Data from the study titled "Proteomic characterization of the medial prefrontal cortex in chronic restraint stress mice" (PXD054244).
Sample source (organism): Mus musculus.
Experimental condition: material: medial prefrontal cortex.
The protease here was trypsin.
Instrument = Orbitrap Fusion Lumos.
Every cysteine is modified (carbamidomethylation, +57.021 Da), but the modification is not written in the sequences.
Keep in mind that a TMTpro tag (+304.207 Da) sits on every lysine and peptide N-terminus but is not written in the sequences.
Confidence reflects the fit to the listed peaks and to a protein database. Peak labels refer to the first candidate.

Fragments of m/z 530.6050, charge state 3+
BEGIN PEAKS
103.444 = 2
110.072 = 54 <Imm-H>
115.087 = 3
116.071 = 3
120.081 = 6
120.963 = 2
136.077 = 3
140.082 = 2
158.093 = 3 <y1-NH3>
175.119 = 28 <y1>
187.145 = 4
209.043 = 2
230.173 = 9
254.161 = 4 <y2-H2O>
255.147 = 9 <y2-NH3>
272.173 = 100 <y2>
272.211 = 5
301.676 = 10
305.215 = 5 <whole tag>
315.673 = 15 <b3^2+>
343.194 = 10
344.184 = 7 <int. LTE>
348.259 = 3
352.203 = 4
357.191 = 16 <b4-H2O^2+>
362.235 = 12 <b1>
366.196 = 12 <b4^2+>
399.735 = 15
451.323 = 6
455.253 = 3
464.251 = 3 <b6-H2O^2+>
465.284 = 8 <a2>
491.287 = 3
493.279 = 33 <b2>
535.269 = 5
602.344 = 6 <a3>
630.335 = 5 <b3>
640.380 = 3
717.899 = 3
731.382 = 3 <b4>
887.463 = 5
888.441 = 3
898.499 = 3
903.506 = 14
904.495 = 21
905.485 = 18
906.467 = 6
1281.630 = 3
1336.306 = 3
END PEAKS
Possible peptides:
1. GMHTLTEEDPR	almost certain
Mods: only the fixed ones
Precursor mass error: +5.8 ppm
Share of listed intensity explained: 64%
Protein match: Tau-tubulin kinase 1 (Ttbk1, Q6PCN3)
Organism: Mus musculus
Order not fixed by the main ion series: L5-D9